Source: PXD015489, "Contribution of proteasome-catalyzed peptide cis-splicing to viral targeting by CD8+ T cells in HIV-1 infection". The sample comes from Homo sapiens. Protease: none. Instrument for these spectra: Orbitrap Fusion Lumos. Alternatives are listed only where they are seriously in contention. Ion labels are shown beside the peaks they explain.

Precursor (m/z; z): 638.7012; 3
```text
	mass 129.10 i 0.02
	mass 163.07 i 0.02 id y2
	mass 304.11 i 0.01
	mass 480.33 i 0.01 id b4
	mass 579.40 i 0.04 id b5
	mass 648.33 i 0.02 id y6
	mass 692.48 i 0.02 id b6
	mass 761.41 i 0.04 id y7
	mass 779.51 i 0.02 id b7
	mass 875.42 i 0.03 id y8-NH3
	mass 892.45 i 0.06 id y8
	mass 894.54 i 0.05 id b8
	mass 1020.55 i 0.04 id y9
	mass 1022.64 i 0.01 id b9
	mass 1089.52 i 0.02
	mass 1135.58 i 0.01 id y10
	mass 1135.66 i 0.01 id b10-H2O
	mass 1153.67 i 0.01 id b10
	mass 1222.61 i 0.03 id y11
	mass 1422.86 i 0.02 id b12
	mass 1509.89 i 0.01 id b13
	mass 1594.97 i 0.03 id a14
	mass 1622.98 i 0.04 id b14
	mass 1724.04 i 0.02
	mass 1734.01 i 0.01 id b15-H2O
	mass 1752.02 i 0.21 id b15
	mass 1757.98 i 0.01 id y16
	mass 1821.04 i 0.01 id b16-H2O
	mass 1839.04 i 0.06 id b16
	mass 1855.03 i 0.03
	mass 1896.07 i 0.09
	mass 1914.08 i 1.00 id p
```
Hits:
- RPIIVISDKMLRSLESG 99%
Molecular formula: C83H148N24O25S
Theoretical neutral mass: 1913.0768 Da
Mass error: +2.6 ppm
Share of listed intensity explained: 90%
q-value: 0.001
Organism: Homo sapiens
Neutral mass: 1913.082 Da